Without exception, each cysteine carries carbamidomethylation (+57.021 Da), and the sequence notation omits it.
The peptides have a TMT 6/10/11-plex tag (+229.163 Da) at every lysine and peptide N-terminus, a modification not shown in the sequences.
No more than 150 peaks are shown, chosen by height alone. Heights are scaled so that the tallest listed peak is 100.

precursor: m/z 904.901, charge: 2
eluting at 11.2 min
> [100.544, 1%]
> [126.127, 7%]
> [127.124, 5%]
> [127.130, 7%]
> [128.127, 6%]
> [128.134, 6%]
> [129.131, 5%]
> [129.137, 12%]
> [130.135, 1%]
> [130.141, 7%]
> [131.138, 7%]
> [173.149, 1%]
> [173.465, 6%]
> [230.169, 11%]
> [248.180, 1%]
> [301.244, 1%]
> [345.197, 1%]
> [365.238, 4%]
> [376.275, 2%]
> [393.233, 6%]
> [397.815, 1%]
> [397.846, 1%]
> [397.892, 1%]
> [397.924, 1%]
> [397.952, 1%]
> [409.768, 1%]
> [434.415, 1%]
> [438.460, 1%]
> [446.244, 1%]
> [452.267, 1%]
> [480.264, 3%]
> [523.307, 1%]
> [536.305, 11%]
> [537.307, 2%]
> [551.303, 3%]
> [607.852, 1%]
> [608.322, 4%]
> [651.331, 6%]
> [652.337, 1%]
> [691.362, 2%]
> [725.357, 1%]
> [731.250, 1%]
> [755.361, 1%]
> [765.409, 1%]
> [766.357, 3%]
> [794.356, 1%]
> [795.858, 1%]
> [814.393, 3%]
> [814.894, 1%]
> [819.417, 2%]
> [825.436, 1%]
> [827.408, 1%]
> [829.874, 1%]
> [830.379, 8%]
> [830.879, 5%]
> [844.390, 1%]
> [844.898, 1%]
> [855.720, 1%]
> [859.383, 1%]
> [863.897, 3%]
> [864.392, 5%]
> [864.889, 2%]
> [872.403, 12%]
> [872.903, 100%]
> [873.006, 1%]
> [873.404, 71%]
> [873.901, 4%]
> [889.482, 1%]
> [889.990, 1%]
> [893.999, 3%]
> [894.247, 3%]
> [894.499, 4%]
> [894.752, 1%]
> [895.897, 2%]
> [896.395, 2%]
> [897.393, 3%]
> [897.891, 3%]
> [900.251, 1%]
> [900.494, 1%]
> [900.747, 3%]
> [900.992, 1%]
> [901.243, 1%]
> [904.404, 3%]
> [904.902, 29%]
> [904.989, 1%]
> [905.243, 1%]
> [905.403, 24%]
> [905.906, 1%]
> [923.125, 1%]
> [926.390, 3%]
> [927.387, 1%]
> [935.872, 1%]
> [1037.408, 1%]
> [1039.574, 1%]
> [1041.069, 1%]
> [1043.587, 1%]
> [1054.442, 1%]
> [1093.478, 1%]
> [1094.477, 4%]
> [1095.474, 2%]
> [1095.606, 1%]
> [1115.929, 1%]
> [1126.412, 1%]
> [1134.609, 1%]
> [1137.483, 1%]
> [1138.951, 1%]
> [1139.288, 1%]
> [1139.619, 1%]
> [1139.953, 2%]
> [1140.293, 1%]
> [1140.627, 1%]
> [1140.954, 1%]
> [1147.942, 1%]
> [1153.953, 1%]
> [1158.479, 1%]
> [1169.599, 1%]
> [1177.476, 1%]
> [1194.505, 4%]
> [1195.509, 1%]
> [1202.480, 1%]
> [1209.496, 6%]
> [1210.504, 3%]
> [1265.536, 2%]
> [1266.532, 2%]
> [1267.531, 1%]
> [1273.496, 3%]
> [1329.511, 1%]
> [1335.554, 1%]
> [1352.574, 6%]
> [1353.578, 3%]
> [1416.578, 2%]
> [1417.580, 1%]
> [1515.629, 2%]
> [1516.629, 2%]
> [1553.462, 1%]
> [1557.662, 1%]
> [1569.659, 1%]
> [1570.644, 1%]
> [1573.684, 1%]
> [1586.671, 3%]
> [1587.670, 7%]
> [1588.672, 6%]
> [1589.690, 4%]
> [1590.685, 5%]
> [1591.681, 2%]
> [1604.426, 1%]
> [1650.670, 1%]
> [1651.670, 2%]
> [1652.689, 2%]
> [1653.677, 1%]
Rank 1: YSAGM[Oxidation]QCDDCK, probability 99%
Matched intensity: 71%
Bonds covered: 10 of 10
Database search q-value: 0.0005
Protein match: Protein kinase C-like (CTHT_0037100, G0S7P8)
Residues: 463-473
Order not fixed by the main ion series: none
Peak assignments:
mz,ion
126.127,tag reporter
127.124,tag reporter
127.130,tag reporter
128.127,tag reporter
128.134,tag reporter
129.131,tag reporter
129.137,tag reporter
130.135,tag reporter
130.141,tag reporter
131.138,tag reporter
230.169,intact tag
365.238,a1+
376.275,y1+
393.233,b1+
452.267,a2+
480.264,b2+
523.307,a3+
536.305,y2+
537.307,y2+ isotope
551.303,b3+
608.322,b4+
651.331,y3+
652.337,y3+ isotope
691.362,b5-CH4SO+
755.361,b5+
766.357,y4+
819.417,b6-CH4SO+
872.903,precursor-CH4SO++
873.404,precursor-CH4SO++ isotope
873.901,precursor-CH4SO++ 2nd isotope
895.897,precursor-H2O++
896.395,precursor-H2O++ isotope
904.902,precursor++
905.403,precursor++ isotope
905.906,precursor++ 2nd isotope
926.390,y5+
927.387,y5+ isotope
1054.442,y6+
1094.477,b8-CH4SO+
1095.474,b8-CH4SO+ isotope
1137.483,y7-CH4SO+
1158.479,b8+
1194.505,y8-CH4SO+
1195.509,y8-CH4SO+ isotope
1209.496,b9-CH4SO+
1210.504,b9-CH4SO+ isotope
1265.536,y9-CH4SO+
1266.532,y9-CH4SO+ isotope
1267.531,y9-CH4SO+ 2nd isotope
1273.496,b9+
1352.574,y10-CH4SO+
1353.578,y10-CH4SO+ isotope
1416.578,y10+
1417.580,y10+ isotope

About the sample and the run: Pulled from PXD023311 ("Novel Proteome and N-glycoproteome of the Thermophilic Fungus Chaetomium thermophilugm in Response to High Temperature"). Organism(s): Thermochaetoides thermophila. The sample: strain: CGMCC 3.17990; material: mycelium; medium: CCM medium; time: 3 days growth; temperature: 30, 50 and 55 °C mixed in one TMT set; fraction: 6. Digestion: trypsin. Instrument: Q Exactive Plus (fragmentation by HCD).